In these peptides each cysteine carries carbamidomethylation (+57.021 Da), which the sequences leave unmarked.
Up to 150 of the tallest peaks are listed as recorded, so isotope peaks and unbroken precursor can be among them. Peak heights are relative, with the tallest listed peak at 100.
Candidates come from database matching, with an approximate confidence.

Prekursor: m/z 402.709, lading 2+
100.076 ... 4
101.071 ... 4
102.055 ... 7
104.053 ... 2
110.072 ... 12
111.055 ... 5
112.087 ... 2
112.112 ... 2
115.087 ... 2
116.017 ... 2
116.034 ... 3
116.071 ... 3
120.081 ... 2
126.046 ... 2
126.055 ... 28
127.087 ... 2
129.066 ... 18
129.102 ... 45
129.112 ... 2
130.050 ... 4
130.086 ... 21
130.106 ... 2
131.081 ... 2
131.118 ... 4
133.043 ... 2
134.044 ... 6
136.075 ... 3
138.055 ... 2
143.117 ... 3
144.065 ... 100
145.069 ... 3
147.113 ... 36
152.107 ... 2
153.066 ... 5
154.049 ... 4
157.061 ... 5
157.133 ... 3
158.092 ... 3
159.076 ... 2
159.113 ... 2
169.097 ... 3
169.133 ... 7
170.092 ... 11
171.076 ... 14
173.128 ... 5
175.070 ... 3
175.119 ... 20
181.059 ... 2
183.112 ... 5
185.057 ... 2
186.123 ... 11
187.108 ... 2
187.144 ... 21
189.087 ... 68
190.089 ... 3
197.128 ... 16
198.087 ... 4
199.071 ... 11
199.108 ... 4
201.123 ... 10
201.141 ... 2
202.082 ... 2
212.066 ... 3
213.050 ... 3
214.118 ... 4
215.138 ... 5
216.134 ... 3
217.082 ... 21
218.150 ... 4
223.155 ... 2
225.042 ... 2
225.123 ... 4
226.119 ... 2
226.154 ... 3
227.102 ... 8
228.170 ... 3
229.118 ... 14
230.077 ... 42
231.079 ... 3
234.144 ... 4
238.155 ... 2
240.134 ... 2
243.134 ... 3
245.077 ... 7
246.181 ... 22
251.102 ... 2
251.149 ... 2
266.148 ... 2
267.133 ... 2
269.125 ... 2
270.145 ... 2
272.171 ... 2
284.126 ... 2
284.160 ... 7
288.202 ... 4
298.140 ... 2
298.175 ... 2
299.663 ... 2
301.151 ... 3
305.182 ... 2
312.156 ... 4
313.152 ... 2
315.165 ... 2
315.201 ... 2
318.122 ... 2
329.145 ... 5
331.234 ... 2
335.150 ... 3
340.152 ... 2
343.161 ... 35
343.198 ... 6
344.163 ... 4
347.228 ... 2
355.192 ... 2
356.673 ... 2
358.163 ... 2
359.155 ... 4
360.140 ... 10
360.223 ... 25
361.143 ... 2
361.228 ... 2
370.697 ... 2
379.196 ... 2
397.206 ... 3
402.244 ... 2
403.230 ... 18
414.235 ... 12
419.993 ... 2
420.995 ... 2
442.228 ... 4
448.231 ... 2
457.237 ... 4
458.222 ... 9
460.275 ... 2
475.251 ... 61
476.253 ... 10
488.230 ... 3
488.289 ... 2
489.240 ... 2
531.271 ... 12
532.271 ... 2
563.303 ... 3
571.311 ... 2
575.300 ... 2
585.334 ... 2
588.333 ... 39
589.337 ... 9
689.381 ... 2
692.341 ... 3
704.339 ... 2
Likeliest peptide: SEIDNVK 0.85
Formula: C33H57N9O14
Matched intensity: 41%
Cleavages seen: 5 of 6
Order not shown by the fragments: S1-E2
Fragment assignments:
102.06	immonium E
129.10	y1-H2O
130.09	y1-NH3
147.11	y1
189.09	a2
190.09	a2 iso1
199.07	b2-H2O
217.08	b2
228.17	y2-H2O
246.18	y2
312.16	b3-H2O
329.15	int. DNV
340.15	int. EID-H2O
343.16	int. IDN
343.20	y3-NH3
344.16	int. IDN iso1
358.16	int. EID
360.22	y3
361.23	y3 iso1
442.23	int. IDNV
457.24	y4-H2O
458.22	y4-NH3
475.25	y4
476.25	y4 iso1
571.31	y5-NH3
588.33	y5
589.34	y5 iso1

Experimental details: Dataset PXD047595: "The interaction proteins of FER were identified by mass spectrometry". The sample analysed here came from Arabidopsis thaliana. Recorded for this sample: genotype: FER-GFP transgenic; treatment: FER-GFP pull-down. Digestion enzyme: trypsin. Instrument and fragmentation method: Q Exactive Plus, HCD.